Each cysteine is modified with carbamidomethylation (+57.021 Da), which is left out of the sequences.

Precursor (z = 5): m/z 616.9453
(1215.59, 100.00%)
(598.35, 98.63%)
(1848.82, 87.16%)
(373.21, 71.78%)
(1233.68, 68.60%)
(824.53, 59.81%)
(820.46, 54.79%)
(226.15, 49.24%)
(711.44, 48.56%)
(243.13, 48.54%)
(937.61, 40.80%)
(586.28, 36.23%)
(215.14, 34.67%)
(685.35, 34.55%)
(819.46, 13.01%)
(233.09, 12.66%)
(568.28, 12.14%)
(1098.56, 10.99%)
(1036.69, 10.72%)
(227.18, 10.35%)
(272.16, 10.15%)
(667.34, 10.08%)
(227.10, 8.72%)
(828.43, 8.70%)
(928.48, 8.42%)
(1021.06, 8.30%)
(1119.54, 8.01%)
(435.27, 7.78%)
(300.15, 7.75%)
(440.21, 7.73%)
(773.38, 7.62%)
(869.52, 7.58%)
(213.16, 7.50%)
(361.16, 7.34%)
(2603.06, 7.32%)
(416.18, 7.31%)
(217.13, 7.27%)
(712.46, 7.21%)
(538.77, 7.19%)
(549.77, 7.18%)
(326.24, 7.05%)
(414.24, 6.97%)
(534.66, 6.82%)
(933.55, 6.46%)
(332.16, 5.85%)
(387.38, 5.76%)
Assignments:
y3	373.21
y5	598.35
y6	711.44
y7	824.53
y8	937.61
y9	1036.69
y18(2+)	1021.06
b3	300.15
b6	586.28
b7	685.35
b5-H2O	440.21
b6-H2O	568.28
b7-H2O	667.34
b23-NH3(2+)	1233.68
a3	272.16
VL internal	213.16
IT internal	215.14
PK internal	226.15
PE internal	227.10
LI internal	227.18
TM internal	233.09
LE internal	243.13
VLI internal	326.24
TMV internal	332.16
EGTQ internal	416.18
Proposed sequence: VAEGTQVLELPFKGDDITMVLILPKPEK
Probability correct: 0.90
Monoisotopic mass: 3079.6879 Da | Precursor error: +0.7 ppm | Intensity explained: 65% | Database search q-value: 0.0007 | Protein match: Antithrombin-III (SERPINC1, P01008) | Measured neutral mass: 3079.690 Da | Residues whose order the peaks leave open: V1-E3, G4-Q6, L8-L10, P11-M19, P24-K25, P26-K28

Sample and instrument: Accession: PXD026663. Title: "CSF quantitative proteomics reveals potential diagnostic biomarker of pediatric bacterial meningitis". The sample under study is from Homo sapiens. Sample conditions: material: cerebrospinal fluid. Digestion protease: trypsin. Instrument used: Q Exactive. Fragment m/z values are singly charged equivalents where a charge could be assigned, and as recorded otherwise.